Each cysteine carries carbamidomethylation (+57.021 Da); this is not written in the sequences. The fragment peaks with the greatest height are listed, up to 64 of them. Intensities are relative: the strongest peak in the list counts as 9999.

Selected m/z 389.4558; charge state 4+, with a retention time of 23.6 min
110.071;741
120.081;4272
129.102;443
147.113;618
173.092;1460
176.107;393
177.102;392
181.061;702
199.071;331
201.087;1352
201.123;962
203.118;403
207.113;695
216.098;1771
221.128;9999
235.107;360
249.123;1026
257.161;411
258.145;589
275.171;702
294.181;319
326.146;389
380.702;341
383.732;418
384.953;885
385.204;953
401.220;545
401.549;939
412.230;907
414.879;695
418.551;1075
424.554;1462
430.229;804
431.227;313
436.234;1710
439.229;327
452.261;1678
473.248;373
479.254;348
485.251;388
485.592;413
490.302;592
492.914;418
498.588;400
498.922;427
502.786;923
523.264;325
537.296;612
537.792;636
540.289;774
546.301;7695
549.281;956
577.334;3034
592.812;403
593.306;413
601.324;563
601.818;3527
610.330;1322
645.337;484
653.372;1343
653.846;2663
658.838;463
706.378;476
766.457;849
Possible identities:
* TFSQSTHLLQHQK (99%)
Modifications: none
Chemical formula: C68H107N21O21
Theoretical neutral mass: 1553.7950 Da
Explained intensity: 71%
Residues whose order the peaks leave open: none
Fragment assignments:
110.071;741 [imm(H)]
120.081;4272 [imm(F)]
129.102;443 [y1-H2O]
147.113;618 [y1]
173.092;1460 [unassigned]
176.107;393 [unassigned]
177.102;392 [unassigned]
181.061;702 [unassigned]
199.071;331 [unassigned]
201.087;1352 [unassigned]
201.123;962 [unassigned]
203.118;403 [unassigned]
207.113;695 [internal FS-CO]
216.098;1771 [internal SQ]
221.128;9999 [a2]
235.107;360 [internal FS]
249.123;1026 [b2]
257.161;411 [y2-H2O]
258.145;589 [y2-NH3]
275.171;702 [y2]
294.181;319 [unassigned]
326.146;389 [internal STH]
380.702;341 [unassigned]
383.732;418 [y6^2+]
384.953;885 [precursor-H2O^4+]
385.204;953 [precursor-NH3^4+]
401.220;545 [unassigned]
401.549;939 [unassigned]
412.230;907 [y3]
414.879;695 [unassigned]
418.551;1075 [unassigned]
424.554;1462 [unassigned]
430.229;804 [unassigned]
431.227;313 [unassigned]
436.234;1710 [y11^3+]
439.229;327 [internal STHL]
452.261;1678 [y7^2+]
473.248;373 [unassigned]
479.254;348 [unassigned]
485.251;388 [y12^3+]
485.592;413 [unassigned]
490.302;592 [unassigned]
492.914;418 [unassigned]
498.588;400 [unassigned]
498.922;427 [unassigned]
502.786;923 [y8^2+]
523.264;325 [y4-NH3]
537.296;612 [y9-H2O^2+]
537.792;636 [y9-NH3^2+]
540.289;774 [y4]
546.301;7695 [y9^2+]
549.281;956 [unassigned]
577.334;3034 [unassigned]
592.812;403 [unassigned]
593.306;413 [unassigned]
601.324;563 [y10-H2O^2+]
601.818;3527 [y10-NH3^2+]
610.330;1322 [y10^2+]
645.337;484 [y11-NH3^2+]
653.372;1343 [y5]
653.846;2663 [y11^2+]
658.838;463 [unassigned]
706.378;476 [unassigned]
766.457;849 [y6]

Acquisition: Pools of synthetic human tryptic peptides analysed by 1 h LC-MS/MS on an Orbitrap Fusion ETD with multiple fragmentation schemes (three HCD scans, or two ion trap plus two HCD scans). Sample conditions: run type: standard. The fragmentation method was HCD. No biological sample was used; the peptides were synthesised.